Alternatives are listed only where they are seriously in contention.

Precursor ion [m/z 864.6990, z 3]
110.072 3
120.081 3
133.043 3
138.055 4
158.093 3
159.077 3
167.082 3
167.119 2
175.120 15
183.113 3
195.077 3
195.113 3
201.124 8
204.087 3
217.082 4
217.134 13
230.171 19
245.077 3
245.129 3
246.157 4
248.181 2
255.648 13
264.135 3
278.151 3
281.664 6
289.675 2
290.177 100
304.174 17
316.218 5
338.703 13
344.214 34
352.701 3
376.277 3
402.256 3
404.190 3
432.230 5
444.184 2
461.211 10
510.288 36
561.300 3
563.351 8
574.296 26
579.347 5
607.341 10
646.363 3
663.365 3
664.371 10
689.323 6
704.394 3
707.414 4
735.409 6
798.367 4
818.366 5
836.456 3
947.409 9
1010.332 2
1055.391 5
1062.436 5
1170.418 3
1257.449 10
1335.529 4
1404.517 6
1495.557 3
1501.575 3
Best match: (+229.16)-NPS(+79.97)PPPPTC(+57.02)GSEDEEDLGGGDR
Reliability: 0.99
Elemental formula: C99[13C]4H160N28[15N]O45PS
Theoretical neutral mass: 2591.0686 Da
Error: +2.5 ppm
Cleavages seen: 11 of 21
Protein match: Protein SAAL1 (Saal1, Q9D2C2)
Taxon: Mus musculus
Precursor neutral mass: 2591.075 Da
Annotation:
175.120: y1
404.190: y4
461.211: y5
574.296: y6
689.323: y7
818.366: y8
947.409: y9
1062.436: y10
1335.529: y13
1495.557: y14
344.214: b1
158.093: y1-NH3
444.184: y5-NH3
510.288: b3-H3PO4
607.341: b4-H3PO4
704.394: b5-H3PO4
316.218: a1
133.043: imm C(cam)
230.171: whole tag

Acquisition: Taxonomy: Mus musculus. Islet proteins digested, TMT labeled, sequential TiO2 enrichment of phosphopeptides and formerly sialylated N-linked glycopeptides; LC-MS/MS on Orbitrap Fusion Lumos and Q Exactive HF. Recorded for this sample: strain: C57BL/6J; material: pancreatic islets.